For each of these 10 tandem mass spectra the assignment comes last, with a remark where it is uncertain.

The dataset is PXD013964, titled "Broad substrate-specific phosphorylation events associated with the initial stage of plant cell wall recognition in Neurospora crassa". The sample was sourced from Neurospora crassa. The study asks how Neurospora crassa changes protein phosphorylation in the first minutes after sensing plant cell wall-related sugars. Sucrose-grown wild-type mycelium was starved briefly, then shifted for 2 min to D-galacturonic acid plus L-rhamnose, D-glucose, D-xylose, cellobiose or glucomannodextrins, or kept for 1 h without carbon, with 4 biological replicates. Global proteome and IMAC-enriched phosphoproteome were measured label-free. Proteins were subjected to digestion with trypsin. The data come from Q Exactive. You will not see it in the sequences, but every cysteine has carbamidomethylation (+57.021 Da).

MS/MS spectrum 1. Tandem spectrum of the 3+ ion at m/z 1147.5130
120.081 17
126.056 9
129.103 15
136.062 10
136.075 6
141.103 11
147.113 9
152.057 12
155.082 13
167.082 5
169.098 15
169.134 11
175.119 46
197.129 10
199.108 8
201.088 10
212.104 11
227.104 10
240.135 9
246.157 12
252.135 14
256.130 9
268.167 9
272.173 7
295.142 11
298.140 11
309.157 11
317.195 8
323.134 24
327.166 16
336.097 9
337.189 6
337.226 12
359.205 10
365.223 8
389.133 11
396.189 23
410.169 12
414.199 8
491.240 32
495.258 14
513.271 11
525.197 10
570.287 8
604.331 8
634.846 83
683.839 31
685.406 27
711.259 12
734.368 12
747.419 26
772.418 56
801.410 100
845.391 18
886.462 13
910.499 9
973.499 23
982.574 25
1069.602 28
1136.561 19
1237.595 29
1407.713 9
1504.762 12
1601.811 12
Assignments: y1 = 175.12, y2 = 246.16, y4 = 491.24, y5 = 604.33, y7 = 772.42, y8 = 886.46, y9 = 973.50, y10 = 1136.56, y11 = 1237.60, y13 = 1407.71, y14 = 1504.76, y15 = 1601.81, y15^2+ = 801.41, b2-H3PO4 = 169.10, b3-H3PO4 = 256.13, b3-H2O = 336.10, b4-H3PO4 = 327.17, b5-H3PO4 = 414.20, b6-H3PO4 = 513.27, b7-H3PO4 = 570.29, GP internal = 155.08, PV-CO internal = 169.13, PV internal = 197.13, AE internal = 201.09, NP internal = 212.10, PPG internal = 252.14, PVA internal = 268.17, GDES internal = 389.13, NSPP internal = 396.19, immonium Y = 136.08
Leading candidate: S(ph)VSASVGPVAEGDESADNSPPGLTYSNPAINMAR
How sure: leaning
Runners-up: SVS(ph)ASVGPVAEGDESADNSPPGLTYSNPAINMAR, doubtful; SVSAS(ph)VGPVAEGDESADNSPPGLTYSNPAINMAR, doubtful
The site of the modification is ambiguous.
Protein's organism: Neurospora crassa

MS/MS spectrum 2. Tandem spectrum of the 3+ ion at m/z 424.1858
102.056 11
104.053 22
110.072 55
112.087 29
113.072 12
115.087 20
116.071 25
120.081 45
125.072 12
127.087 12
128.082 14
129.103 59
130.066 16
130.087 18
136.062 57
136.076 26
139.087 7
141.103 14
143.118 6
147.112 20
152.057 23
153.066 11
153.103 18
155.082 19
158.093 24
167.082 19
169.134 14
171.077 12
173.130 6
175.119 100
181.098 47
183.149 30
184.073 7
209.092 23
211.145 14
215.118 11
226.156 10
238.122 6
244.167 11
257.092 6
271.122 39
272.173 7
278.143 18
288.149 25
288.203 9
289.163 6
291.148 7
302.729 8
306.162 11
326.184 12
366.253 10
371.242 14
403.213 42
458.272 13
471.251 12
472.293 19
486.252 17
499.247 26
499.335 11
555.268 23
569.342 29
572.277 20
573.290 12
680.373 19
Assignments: y1 = 175.12, y2 = 306.16, y3 = 403.21, b2 = 288.15, b5 = 499.25, y1-NH3 = 158.09, y4-H3PO4 = 486.25, b2-NH3 = 271.12, a5 = 471.25, immonium M = 104.05, immonium R-NH3 = 112.09
Leading candidate: MRPGGTST(ph)PMR
How sure: fairly confident
Runners-up: MRPGGTS(ph)TPMR, doubtful
The site of the modification is ambiguous.
Molecular formula: C47H84N17O18PS2
Theoretical neutral mass: 1269.5359 Da
Protein's organism: Neurospora crassa

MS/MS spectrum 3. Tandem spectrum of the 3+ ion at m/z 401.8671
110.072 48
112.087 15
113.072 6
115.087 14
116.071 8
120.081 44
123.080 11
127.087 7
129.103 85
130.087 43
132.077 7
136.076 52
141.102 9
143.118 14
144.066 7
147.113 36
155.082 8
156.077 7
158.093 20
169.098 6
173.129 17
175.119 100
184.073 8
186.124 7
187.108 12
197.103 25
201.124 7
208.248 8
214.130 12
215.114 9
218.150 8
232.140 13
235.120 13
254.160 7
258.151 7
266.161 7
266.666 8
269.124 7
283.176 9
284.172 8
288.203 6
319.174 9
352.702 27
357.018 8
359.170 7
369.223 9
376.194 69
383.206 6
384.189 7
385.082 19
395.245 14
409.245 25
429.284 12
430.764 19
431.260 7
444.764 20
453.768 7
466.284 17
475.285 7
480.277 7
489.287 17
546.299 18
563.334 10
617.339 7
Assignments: y1 = 175.12, y2 = 232.14, y3 = 319.17, y4 = 376.19, y5 = 489.29, y6 = 546.30, y7 = 617.34, b2^2+ = 129.10, y1-NH3 = 158.09, y2-H2O = 214.13, y2-NH3 = 215.11, y4-NH3 = 359.17, immonium R-NH3 = 112.09, immonium Y = 136.08
Leading candidate: KKSY(ph)AGLGSGR
How sure: tentative
Runners-up: KKS(ph)YAGLGSGR, tentative
The site of the modification is ambiguous.
Protein's organism: Neurospora crassa

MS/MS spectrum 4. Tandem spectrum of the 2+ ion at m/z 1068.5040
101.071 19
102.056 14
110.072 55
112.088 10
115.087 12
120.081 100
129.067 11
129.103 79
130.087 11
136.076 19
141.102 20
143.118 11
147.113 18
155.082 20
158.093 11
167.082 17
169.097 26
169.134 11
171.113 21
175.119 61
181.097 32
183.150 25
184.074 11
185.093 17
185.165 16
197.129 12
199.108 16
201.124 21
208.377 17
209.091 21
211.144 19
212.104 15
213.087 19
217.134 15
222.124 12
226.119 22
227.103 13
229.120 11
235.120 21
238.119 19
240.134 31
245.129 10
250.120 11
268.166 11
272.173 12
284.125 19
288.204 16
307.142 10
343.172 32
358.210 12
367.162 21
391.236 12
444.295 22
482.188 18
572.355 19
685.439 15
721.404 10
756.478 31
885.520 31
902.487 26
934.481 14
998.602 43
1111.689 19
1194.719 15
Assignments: y1 = 175.12, y2 = 288.20, y4 = 444.30, y5 = 572.36, y6 = 685.44, y7 = 756.48, y8 = 885.52, y9 = 998.60, y10 = 1111.69, y17^2+ = 934.48, y1-NH3 = 158.09, y11-CH4SO = 1194.72, y17-CH4SO^2+ = 902.49, PGPD internal = 367.16, PGPDD internal = 482.19, immonium Q = 101.07, immonium E = 102.06, immonium R-NH3 = 112.09
Leading candidate: ST(ph)PGPDDQM(ox)IIEAIQGVLR
How sure: tentative
Runners-up: S(ph)TPGPDDQM(ox)IIEAIQGVLR, tentative
The site of the modification is ambiguous.
Protein's organism: Neurospora crassa

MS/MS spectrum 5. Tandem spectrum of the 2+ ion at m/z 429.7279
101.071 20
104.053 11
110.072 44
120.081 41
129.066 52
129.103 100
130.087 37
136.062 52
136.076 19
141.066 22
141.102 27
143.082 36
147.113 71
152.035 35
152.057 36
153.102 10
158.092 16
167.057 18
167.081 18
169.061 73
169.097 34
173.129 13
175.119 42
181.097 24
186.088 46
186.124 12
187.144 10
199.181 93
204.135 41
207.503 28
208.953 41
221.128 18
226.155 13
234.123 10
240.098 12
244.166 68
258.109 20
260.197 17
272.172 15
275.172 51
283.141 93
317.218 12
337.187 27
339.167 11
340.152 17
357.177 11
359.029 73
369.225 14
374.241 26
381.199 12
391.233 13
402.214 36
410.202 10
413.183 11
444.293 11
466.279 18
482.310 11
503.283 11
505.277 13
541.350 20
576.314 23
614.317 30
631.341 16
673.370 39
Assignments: y1 = 147.11, y2 = 244.17, y3 = 391.23, y4 = 505.28, y5 = 576.31, y6 = 673.37, y6^2+ = 337.19, b2 = 186.09, b3 = 283.14, y1-H2O = 129.10, y1-NH3 = 130.09, y2-H2O = 226.16, b2-NH3 = 169.06, a2 = 158.09, immonium Q = 101.07, immonium F = 120.08
Leading candidate: GQPANFPK
How sure: confident
Molecular formula: C39H59N11O11
Theoretical neutral mass: 857.4396 Da
Protein's organism: Neurospora crassa

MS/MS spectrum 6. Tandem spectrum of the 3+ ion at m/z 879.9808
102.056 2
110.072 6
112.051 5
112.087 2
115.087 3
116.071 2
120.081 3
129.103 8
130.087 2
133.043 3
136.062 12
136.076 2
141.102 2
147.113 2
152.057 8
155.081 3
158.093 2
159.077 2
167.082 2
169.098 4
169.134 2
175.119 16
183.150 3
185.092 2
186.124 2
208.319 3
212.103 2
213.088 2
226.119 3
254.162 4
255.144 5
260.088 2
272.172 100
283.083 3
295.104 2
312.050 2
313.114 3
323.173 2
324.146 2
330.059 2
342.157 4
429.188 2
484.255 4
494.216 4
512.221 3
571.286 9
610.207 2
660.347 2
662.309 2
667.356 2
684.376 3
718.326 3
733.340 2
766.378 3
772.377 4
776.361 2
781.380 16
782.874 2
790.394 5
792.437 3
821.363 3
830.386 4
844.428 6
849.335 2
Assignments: y1 = 175.12, y2 = 272.17, y4 = 484.26, y5 = 571.29, y6 = 684.38, b3 = 342.16, b4 = 429.19, b5 = 610.21, b8 = 849.34, y1-NH3 = 158.09, y2-H2O = 254.16, y2-NH3 = 255.14, b3-H2O = 324.15, b5-H3PO4 = 512.22, PA-CO internal = 141.10, AS internal = 159.08, SP-H2O internal = 167.08, PA internal = 169.10, SP internal = 185.09, PD internal = 213.09, SGD internal = 260.09, immonium E = 102.06, immonium H = 110.07, immonium R-NH3 = 112.09, immonium F = 120.08, immonium C(cam) = 133.04
Leading candidate: GFHST(ph)PAASGDEDS(ph)DCCLSPDPR
How sure: leaning
Runners-up: GFHST(ph)PAAS(ph)GDEDSDCCLSPDPR, doubtful
The site of the modification is ambiguous.
Protein's organism: Neurospora crassa

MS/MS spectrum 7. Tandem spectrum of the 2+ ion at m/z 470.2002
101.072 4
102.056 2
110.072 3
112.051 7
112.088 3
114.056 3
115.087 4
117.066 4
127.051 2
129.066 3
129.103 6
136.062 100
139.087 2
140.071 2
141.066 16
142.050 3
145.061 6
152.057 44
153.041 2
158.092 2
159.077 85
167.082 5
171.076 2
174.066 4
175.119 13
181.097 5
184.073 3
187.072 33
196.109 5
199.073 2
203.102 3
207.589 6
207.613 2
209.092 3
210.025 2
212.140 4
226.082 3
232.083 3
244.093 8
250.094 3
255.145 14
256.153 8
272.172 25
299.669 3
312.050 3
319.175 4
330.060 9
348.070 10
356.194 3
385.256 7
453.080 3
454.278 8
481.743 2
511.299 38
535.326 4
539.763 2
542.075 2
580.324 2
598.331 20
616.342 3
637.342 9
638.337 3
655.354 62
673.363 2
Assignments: y1 = 175.12, y2 = 272.17, y3 = 385.26, b2 = 187.07, b3 = 244.09, y1-NH3 = 158.09, y2-NH3 = 255.15, y4-H3PO4 = 454.28, y5-H3PO4 = 511.30, y5-H3PO4^2+ = 256.15, y6-H3PO4 = 598.33, y6-H3PO4^2+ = 299.67, y7-H3PO4 = 655.35, b3-H2O = 226.08, a2 = 159.08, AG-CO internal = 101.07, GS-CO internal = 117.07, GS-H2O internal = 127.05, AG internal = 129.07, GS internal = 145.06, immonium R-NH3 = 112.09
Leading candidate: DAGSGS(ph)LPR
How sure: confident
Molecular formula: C34H59N12O17P
Theoretical neutral mass: 938.3859 Da
Protein's organism: Neurospora crassa

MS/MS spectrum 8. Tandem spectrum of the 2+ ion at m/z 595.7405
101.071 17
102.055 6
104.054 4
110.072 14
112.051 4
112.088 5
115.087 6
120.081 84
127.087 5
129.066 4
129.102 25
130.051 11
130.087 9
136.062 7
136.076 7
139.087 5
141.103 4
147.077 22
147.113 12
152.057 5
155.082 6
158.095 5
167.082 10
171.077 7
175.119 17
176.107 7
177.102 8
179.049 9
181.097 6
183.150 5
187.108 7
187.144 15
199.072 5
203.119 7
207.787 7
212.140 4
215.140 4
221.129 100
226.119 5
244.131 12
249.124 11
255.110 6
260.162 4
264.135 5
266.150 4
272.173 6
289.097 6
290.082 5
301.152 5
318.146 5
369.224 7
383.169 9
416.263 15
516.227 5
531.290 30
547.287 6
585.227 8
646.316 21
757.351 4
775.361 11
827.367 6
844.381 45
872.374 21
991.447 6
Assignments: y1 = 175.12, y2 = 272.17, b2 = 244.13, y1-NH3 = 158.10, b2-H2O = 226.12, b4-NH3^2+ = 249.12, immonium R-NH3 = 112.09
Leading candidate: KDNRS(ph)AS(ph)PR
How sure: fairly confident
Molecular formula: C40H73N17O21P2
Theoretical neutral mass: 1189.4642 Da
Protein's organism: Neurospora crassa

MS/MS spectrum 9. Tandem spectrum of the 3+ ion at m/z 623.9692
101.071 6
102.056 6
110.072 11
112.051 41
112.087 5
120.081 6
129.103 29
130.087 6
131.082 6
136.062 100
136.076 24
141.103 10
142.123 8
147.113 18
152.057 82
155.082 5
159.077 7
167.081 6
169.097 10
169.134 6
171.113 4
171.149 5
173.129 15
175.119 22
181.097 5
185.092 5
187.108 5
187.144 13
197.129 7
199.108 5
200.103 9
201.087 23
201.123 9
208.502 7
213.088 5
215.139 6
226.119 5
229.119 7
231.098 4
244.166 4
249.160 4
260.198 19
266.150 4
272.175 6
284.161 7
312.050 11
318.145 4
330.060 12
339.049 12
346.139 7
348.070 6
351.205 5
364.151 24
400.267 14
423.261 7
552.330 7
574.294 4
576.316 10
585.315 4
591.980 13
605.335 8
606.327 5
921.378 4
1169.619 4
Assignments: y1 = 175.12, y3 = 400.27, b2 = 215.14, y12-H3PO4 = 1169.62, y12-H3PO4^2+ = 585.32, b2-H2O = 197.13, b3-H2O = 284.16, a2 = 187.14, immonium E = 102.06, immonium R-NH3 = 112.09
Leading candidate: LTSAETPAGSTSVST(ph)PKR
How sure: doubtful
Runners-up: LTSAETPAGSTSVS(ph)TPKR, doubtful; LTSAETPAGS(ph)TSVSTPKR, doubtful; LTSAETPAGSTS(ph)VSTPKR, doubtful
The site of the modification is ambiguous.

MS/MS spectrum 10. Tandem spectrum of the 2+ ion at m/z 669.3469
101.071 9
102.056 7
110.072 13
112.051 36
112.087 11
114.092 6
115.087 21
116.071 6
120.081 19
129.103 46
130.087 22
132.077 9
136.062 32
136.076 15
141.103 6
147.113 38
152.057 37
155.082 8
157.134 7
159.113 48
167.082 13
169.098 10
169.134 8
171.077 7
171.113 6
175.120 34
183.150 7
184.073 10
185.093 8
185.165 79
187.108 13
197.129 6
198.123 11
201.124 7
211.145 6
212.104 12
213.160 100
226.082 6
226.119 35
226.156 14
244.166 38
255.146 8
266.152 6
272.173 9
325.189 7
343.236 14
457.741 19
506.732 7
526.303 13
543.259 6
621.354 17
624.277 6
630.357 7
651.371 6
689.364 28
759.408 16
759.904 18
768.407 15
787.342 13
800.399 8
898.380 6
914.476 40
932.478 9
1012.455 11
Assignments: y1 = 147.11, y3 = 343.24, y6 = 624.28, y7 = 787.34, y9 = 1012.46, y9^2+ = 506.73, b2 = 213.16, y1-H2O = 129.10, y1-NH3 = 130.09, y6-H3PO4 = 526.30, y7-H3PO4 = 689.36, y8-NH3 = 898.38, y9-H3PO4 = 914.48, y9-H3PO4^2+ = 457.74, a2 = 185.17, immonium Q = 101.07, immonium Y = 136.08
Leading candidate: VLIPQYGGS(ph)PVK
How sure: fairly confident
Molecular formula: C59H97N14O19P
Theoretical neutral mass: 1336.6792 Da
Protein's organism: Neurospora crassa